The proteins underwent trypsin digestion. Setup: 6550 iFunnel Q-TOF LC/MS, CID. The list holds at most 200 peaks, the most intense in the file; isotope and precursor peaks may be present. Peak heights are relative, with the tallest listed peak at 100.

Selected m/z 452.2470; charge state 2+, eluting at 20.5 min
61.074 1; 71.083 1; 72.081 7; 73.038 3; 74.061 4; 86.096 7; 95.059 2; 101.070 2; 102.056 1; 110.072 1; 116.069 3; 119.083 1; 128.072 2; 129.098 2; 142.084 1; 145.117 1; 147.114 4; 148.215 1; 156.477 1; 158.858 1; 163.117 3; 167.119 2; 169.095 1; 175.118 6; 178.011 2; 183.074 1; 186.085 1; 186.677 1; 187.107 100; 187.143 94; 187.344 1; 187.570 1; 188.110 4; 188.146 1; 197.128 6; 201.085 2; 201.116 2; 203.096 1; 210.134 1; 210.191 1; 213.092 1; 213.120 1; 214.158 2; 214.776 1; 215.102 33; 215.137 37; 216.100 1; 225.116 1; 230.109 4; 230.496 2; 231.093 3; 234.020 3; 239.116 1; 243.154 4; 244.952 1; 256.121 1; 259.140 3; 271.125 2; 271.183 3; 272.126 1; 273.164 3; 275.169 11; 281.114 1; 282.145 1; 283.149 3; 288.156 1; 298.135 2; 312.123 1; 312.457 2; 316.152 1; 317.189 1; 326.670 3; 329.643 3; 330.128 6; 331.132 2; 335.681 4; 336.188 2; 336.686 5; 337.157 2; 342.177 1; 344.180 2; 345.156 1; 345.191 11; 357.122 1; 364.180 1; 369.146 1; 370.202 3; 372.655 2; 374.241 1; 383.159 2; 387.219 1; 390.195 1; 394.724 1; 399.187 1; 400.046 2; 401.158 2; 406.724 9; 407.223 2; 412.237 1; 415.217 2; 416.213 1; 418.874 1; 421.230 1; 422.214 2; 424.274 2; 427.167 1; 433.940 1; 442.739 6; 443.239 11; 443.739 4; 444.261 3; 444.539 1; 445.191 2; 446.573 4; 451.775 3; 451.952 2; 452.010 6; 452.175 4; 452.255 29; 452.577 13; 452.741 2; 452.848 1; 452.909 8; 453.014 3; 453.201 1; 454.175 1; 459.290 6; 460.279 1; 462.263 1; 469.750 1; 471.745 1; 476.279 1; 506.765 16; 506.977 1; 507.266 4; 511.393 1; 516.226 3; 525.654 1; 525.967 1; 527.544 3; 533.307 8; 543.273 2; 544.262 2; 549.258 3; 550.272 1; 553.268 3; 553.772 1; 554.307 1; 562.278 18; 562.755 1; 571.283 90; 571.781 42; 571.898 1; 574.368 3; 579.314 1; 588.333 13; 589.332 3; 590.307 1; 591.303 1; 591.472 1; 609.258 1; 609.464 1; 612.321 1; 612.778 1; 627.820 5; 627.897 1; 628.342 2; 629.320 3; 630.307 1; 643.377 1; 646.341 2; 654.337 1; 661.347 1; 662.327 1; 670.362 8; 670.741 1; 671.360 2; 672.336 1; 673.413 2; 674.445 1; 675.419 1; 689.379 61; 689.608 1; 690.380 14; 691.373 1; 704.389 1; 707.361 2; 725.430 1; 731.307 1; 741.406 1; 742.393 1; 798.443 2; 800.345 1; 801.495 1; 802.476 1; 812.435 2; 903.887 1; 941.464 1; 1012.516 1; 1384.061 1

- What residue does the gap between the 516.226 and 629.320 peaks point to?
  Gap of 113.094 observed, consistent with residue mass 113.084 for leucine or isoleucine (L/I).

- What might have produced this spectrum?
  * DVTEAIQK [0.90]

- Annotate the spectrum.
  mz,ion
72.08,imm(V)
74.06,imm(T)
86.10,imm(L/I)
101.07,imm(Q)
102.06,imm(E)
147.11,y1
187.11,a2
215.10,b2
275.17,y2
288.16,a3
298.14,b3-18
316.15,b3
336.19,y6-18(2+)
336.69,y6-17(2+)
345.19,y6(2+)
394.72,y7(2+)
443.24,p-18(2+)
443.74,p-18(2+) iso1
445.19,b4
459.29,y4
516.23,b5
588.33,y5
589.33,y5 iso1
629.32,b6
689.38,y6
690.38,y6 iso1
Likely interfering peptide: TLEAEAAHGTVTR/3 at m/z 452.57, with y1 175.12, b2 215.14, b3 344.18, b4 415.22, y4 476.28, b5 544.26, y6 670.36, y8 812.44, y10 1012.52